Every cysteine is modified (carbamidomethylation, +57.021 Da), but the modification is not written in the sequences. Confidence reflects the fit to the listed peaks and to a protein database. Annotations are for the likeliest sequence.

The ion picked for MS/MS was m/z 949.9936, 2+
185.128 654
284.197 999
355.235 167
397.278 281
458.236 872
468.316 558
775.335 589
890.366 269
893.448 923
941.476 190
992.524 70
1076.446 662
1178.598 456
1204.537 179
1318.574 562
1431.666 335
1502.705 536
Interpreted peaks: [(458.24, "y4"), (775.34, "y7 +GME"), (890.37, "y8 +D"), (1076.45, "y9 +W"), (1204.54, "y10 +K"), (1318.57, "y11 +N"), (1431.67, "y12 +L"), (1502.71, "y13 +A"), (185.13, "b2 +AI"), (284.20, "b3 +V"), (397.28, "b4 +I"), (468.32, "b5 +A"), (941.48, "prec-17^2")]
Potential peptides:
* AIVIALNKWDGMEPGER | confident, 99%
Formula: C84H135N23O25S; Monoisotopic mass: 1897.9720 Da; Error: +0.3 ppm; Species: Pseudomonas putida

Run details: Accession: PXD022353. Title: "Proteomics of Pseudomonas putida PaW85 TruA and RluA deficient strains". The sample comes from Pseudomonas putida KT2440. Recorded for this sample: strain: PaW85 (KT2440 isogenic); material: whole cells; genotype: wild type; medium: M9 glucose + casamino acids; time: mid-log phase. The proteins underwent trypsin digestion. Data were collected on LTQ Orbitrap XL.